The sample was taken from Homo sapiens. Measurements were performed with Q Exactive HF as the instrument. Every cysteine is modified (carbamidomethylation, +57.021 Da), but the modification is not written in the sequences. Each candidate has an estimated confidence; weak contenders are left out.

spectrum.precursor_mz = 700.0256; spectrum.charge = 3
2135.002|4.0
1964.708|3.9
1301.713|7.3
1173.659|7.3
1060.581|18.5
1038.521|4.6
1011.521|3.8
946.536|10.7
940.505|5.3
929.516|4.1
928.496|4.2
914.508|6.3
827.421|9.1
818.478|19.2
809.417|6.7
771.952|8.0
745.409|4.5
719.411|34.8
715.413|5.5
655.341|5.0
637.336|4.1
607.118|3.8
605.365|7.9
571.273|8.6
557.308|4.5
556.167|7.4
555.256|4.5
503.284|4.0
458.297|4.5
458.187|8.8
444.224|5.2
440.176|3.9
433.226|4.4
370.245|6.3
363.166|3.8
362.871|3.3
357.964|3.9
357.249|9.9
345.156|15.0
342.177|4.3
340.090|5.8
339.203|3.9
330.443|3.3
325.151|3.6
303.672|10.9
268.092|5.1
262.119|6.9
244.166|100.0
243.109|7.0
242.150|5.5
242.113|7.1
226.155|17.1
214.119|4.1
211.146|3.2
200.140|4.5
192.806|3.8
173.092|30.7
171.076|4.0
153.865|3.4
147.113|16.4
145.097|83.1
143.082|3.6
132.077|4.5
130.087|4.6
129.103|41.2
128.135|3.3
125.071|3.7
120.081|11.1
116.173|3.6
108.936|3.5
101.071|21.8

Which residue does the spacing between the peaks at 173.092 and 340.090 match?
Delta = 166.998; match: serine (S) with phosphorylation (residue mass 166.998).

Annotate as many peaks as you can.
147.113 -> y1 | 244.166 -> y2 | 357.249 -> y3 | 458.297 -> y4 | 605.365 -> y5 | 719.411 -> y6 | 818.478 -> y7 | 946.536 -> y8 | 1060.581 -> y9 | 1173.659 -> y10 | 1301.713 -> y11 | 715.413 -> y12^2+ | 771.952 -> y13^2+ | 173.092 -> b2 | 340.090 -> b3 | 556.167 -> b5 | 129.103 -> y1-H2O | 130.087 -> y1-NH3 | 226.155 -> y2-H2O | 929.516 -> y8-NH3 | 914.508 -> y16-H3PO4^2+ | 242.113 -> b3-H3PO4 | 458.187 -> b5-H3PO4 | 571.273 -> b6-H3PO4 | 827.421 -> b8-H3PO4 | 940.505 -> b9-H3PO4 | 145.097 -> a2 | 211.146 -> int LP | 214.119 -> int VN | 242.150 -> int QL | 243.109 -> int NQ | 262.119 -> int NF | 342.177 -> int NQV | 345.156 -> int NFT-H2O | 363.166 -> int NFT | 370.245 -> int LKQ | 101.071 -> immonium Q | 120.081 -> immonium F

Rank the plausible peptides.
{"TAS[Phospho]TDLKQLNQVNFTLPK": 0.85, "TAST[Phospho]DLKQLNQVNFTLPK": 0.10}
These differ only in where the modification sits.

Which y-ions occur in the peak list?
y1, y2, y3, y4, y5, y6, y7, y8, y9, y10, y11, y12 and y13.

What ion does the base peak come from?
It is y2 at m/z 244.166: the last 2 residues (PK), charge 1+.

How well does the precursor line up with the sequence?
Referenced to the computed m/z of 700.0242, the error is +2.0 ppm.

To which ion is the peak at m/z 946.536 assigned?
The peak at m/z 946.536 is the ion y8, which here means the last 8 residues (QVNFTLPK), charge 1+.